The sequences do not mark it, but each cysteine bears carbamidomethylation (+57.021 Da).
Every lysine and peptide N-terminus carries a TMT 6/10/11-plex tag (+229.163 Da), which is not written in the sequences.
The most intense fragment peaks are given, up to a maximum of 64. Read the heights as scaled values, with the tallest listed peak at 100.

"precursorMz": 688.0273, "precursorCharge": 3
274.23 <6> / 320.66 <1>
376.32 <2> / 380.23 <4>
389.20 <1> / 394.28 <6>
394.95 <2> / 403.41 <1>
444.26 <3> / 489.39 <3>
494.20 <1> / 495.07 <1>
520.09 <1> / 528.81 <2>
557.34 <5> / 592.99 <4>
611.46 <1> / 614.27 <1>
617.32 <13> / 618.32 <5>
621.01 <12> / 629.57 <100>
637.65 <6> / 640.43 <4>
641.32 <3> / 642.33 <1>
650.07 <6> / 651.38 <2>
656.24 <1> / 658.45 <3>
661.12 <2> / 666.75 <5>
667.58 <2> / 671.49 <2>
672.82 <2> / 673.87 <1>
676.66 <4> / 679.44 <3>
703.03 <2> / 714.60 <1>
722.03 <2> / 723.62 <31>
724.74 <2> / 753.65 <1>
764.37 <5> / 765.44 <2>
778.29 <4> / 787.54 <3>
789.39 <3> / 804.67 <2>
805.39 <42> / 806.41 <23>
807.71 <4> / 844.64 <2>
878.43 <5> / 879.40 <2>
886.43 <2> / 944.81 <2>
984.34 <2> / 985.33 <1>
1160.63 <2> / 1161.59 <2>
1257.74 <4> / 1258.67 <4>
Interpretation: TIITM[Oxidation]PPGQNFPMDVR (high, 99%)
Chemical formula: C88[13C]4H149N22[15N]O26S2
Calculated monoisotopic mass: 2061.0590 Da
Mass error: +0.5 ppm
Intensity explained: 73%
Bonds covered: 8 of 15
Protein match: Translocon-associated protein subunit beta (PAPYR_460, A0ABQ8UXJ0)
Position in protein: 40-55
Neutral mass: 2061.060 Da
Stretches of unproven order: T1-I2, P6-Q9, P12-D14, V15-R16
Peak labels: y2 at 274.23, b2 at 444.26, b3 at 557.34, b9²⁺ at 592.99, y5 at 617.32, y5 iso1 at 618.32, y11-NH3²⁺ at 621.01, y11²⁺ at 629.57, b4-H2O at 640.43, b10²⁺ at 650.07, b4 at 658.45, b11²⁺ at 723.62, y6 at 764.37, y6 iso1 at 765.44, b5-H2O at 787.54, b5 at 805.39, b5 iso1 at 806.41, y7 at 878.43, y7 iso1 at 879.40, y11 at 1257.74

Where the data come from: The sample was prepared from Paratrimastix pyriformis. Recorded for this sample: material: cells; tmt channels: differential centrifugation subcellular fractions (LOPIT). The sample was digested using trypsin. Instrument: Orbitrap Fusion; fragmentation: CID. Expect fragment mass errors of up to 0.5 m/z.